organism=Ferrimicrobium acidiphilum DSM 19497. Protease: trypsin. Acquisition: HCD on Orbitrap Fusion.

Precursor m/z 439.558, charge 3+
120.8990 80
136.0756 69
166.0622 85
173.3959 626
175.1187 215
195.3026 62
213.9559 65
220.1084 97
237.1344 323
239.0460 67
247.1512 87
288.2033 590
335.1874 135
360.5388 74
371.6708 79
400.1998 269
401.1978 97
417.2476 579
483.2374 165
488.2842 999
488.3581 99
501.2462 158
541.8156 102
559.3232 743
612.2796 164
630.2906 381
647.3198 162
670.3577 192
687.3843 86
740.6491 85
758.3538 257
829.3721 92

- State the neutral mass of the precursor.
  Neutral mass: 1315.652 Da; formula: (m/z − 1.00728) × 3.

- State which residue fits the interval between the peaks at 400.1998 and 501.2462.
  Measured gap 101.0464 versus residue mass 101.0477: a match to threonine (T).

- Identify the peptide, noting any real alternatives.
  VHYTEQAAQ[Deamidated]LR (prob. 99%)

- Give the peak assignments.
  488.2842: y4+; 559.3232: y5+; 288.2033: y2+; 417.2476: y3+; 630.2906: b5+; 237.1344: b2+; 400.1998: b3+; 758.3538: b6+; 175.1187: y1+; 670.3577: y6-NH3+; 483.2374: b4-H2O+; 612.2796: b5-H2O+; 501.2462: b4+; 687.3843: y6+; 136.0756: Imm-Y

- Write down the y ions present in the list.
  y1, y2, y3, y4, y5 and y6.